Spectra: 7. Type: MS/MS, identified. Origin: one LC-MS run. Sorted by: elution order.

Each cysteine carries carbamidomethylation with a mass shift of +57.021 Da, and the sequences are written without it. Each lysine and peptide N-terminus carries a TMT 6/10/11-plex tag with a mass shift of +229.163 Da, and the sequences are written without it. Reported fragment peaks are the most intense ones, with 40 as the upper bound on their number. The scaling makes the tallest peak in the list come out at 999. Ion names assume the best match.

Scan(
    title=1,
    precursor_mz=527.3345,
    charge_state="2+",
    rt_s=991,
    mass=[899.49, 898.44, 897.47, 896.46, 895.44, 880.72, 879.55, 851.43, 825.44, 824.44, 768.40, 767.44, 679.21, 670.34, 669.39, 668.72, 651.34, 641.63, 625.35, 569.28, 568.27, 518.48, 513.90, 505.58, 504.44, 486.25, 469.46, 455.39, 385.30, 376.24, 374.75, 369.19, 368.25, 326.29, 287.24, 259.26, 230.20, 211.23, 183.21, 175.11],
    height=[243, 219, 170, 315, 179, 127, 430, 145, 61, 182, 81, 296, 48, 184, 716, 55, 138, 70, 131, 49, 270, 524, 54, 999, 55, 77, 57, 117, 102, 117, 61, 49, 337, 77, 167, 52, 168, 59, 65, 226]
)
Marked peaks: y1 (175.11), y3 (385.30), y4 (486.25), y7 (767.44), b1 (287.24), b3 (455.39), b4 (568.27), b5 (669.39), b7 (879.55), y3-NH3 (368.25), y4-NH3 (469.46), b5-H2O (651.34), a1 (259.26), p-H2O(2+) (518.48), y3-NH3 M+1 (369.19), b4 M+1 (569.28), y7 M+1 (768.40), b7 M+1 (880.72)
Leading candidate: GPALTPIR (confident)
Modifications: only the fixed ones
Calculated mass: 1052.6545 Da
Precursor error: -0.1 ppm
Bond coverage: 5 of 7
Organism: Homo sapiens

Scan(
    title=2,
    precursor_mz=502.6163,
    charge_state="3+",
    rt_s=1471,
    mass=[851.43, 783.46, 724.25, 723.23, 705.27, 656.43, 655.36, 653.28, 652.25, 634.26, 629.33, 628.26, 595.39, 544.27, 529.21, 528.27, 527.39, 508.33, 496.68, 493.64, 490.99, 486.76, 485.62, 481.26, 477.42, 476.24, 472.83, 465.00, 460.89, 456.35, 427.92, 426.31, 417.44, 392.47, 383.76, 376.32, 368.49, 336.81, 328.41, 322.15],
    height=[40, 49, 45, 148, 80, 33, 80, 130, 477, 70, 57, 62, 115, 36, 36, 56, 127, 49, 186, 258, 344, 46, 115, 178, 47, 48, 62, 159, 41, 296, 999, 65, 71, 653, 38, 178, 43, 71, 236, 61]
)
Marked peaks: y2 (322.15), y4 (508.33), y5 (595.39), y6 (652.25), y7 (723.23), y8 (851.43), y8(2+) (426.31), b2 (456.35), b3 (527.39), b4 (655.36), b4(2+) (328.41), b5 (783.46), b5(2+) (392.47), b6(2+) (427.92), y6-H2O (634.26), y7-H2O (705.27), y9-H2O(2+) (481.26), b8-H2O(2+) (490.99), p-H2O(3+) (496.68), y6 M+1 (653.28), b4 M+1 (656.43), y7 M+1 (724.25)
Leading candidate: LLAQQAGSGEFR (confident)
Modifications: only the fixed ones
Calculated mass: 1504.8201 Da
Precursor error: +4.6 ppm
Bond coverage: 8 of 11
Organism: Homo sapiens

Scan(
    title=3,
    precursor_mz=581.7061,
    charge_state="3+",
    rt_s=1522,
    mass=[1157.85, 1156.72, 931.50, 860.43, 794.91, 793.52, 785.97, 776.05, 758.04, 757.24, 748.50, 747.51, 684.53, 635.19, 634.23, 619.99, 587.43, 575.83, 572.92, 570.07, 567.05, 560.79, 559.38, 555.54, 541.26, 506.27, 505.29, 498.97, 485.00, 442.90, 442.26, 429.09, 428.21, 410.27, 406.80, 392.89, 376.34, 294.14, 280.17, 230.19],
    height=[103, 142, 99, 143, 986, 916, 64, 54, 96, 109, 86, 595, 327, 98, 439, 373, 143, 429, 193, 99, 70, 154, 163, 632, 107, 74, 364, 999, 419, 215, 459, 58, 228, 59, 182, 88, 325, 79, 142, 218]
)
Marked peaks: y1 (376.34), y2 (505.29), y3 (634.23), y4 (747.51), y5 (860.43), y6 (931.50), y8 (1156.72), b1 (587.43), b1(2+) (294.14), b3(2+) (406.80), b4(2+) (442.26), b5(2+) (498.97), b6(2+) (555.54), b7(2+) (619.99), y8-H2O(2+) (570.07), a1 (559.38), b2 or b8(2+) (684.53), p-H2O(3+) (575.83), y2 M+1 (506.27), y3 M+1 (635.19), y4 M+1 (748.50), y8 M+1 (1157.85)
Leading candidate: KPQAILEEK (confident)
Modifications: only the fixed ones
Calculated mass: 1742.0911 Da
Precursor error: +3.1 ppm
Bond coverage: 7 of 8
Organism: Homo sapiens

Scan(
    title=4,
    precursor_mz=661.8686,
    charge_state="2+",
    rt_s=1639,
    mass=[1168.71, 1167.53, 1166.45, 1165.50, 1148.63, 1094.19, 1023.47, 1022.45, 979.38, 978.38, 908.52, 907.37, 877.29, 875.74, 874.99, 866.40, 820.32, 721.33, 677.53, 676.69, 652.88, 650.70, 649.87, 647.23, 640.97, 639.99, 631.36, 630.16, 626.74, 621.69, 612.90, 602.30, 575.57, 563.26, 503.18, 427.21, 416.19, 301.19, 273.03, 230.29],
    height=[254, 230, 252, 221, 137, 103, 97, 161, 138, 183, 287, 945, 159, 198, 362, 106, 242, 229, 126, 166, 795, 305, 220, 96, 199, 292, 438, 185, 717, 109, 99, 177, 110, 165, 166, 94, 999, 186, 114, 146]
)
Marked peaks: y5 (503.18), y6 (602.30), y9 (907.37), y10 (1022.45), b1 (301.19), b2 (416.19), b3 (563.26), b5 (721.33), b6 (820.32), b7 (877.29), b8 (978.38), b10 (1148.63), a1 (273.03), p-H2O(2+) (652.88), y9 M+1 (908.52), b8 M+1 (979.38), y10 M+1 (1023.47)
Leading candidate: ADFSAVGTIGR (confident)
Modifications: only the fixed ones
Calculated mass: 1321.7193 Da
Precursor error: +2.5 ppm
Bond coverage: 8 of 10
Organism: Homo sapiens

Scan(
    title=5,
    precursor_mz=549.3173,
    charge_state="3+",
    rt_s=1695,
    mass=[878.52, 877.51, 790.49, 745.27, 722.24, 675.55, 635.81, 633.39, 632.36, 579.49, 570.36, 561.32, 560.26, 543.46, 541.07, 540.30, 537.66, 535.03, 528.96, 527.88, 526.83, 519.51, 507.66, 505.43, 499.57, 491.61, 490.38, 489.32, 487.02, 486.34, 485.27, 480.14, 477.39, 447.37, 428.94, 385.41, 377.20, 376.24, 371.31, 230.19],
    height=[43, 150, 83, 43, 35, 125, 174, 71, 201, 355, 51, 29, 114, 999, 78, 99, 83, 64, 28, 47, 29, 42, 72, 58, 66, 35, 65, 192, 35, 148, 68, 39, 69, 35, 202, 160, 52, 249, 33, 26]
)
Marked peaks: y1 (376.24), y2 (489.32), y3 (560.26), y4 (675.55), y5 (790.49), y6 (877.51), y7(2+) (507.66), b3 (485.27), b4 (632.36), b5(2+) (385.41), b6(2+) (428.94), b7(2+) (486.34), b9(2+) (579.49), b10(2+) (635.81), p-H2O(3+) (543.46), y1 M+1 (377.20), y2 M+1 (490.38), y3 M+1 (561.32), b4 M+1 (633.39), y6 M+1 (878.52)
Leading candidate: AAIFHSDDALK (confident)
Modifications: only the fixed ones
Calculated mass: 1644.9241 Da
Precursor error: +3.6 ppm
Bond coverage: 8 of 10
Organism: Homo sapiens

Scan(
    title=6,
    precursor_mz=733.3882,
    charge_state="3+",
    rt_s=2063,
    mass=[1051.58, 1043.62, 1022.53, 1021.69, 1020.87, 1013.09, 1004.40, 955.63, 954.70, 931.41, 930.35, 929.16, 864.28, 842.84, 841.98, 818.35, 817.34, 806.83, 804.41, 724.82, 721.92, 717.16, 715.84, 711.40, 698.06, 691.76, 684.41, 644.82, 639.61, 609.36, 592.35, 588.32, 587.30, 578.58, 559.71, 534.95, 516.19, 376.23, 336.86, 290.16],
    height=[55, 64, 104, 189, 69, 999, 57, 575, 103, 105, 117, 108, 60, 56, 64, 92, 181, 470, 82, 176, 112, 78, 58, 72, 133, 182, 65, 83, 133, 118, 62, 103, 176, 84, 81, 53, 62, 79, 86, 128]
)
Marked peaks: y2 (290.16), y4 (516.19), y5(2+) (336.86), y9(2+) (534.95), y10(2+) (578.58), y12(2+) (691.76), y14(2+) (806.83), y15(2+) (864.28), b3 (587.30), b5 (817.34), b6 (930.35), b7 (1043.62), b13(2+) (841.98), b5 M+1 (818.35)
Leading candidate: IEDTEIISPVAERPEDR (confident)
Modifications: only the fixed ones
Calculated mass: 2197.1429 Da
Precursor error: -0.1 ppm
Bond coverage: 9 of 16
Organism: Homo sapiens

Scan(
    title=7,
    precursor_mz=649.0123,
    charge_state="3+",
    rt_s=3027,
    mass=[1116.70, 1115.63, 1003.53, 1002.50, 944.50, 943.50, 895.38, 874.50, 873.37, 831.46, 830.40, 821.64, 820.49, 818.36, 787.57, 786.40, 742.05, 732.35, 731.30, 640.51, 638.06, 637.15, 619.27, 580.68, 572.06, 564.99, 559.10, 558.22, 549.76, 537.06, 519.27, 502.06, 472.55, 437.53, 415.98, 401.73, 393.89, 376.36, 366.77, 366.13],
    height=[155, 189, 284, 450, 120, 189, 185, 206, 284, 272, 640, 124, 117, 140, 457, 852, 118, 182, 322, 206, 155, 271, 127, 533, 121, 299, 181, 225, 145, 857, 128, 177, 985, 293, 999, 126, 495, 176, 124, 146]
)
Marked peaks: y4 (519.27), y7 (786.40), y7(2+) (393.89), y8 (873.37), y8(2+) (437.53), y9 (1002.50), y9(2+) (502.06), y10 (1115.63), y10(2+) (558.22), b4 (731.30), b5 (830.40), b6 (943.50), b7(2+) (537.06), b8(2+) (580.68), b13(2+) (820.49), b4 M+1 (732.35), y7 M+1 (787.57), b5 M+1 (831.46), b6 M+1 (944.50), y9 M+1 (1003.53), y10 M+1 (1116.70)
Leading candidate: CLNNVIESPGLNVMR (fairly confident)
Modifications: only the fixed ones
Calculated mass: 1944.0124 Da
Precursor error: +1.4 ppm
Bond coverage: 7 of 14
Organism: Homo sapiens

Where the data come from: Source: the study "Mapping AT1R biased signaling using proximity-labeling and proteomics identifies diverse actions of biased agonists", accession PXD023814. The sample is from Homo sapiens. Recorded for this sample: material: cells (streptavidin-enriched proximity-labeled proteins); genotype: doxycycline-inducible AT1R-APEX overexpression; extract: biotin-streptavidin enrichment; method: TMT multiplexed labeling, Orbitrap. For digestion, trypsin was used. Acquired with CID fragmentation. Fragment tolerance: 0.5 m/z.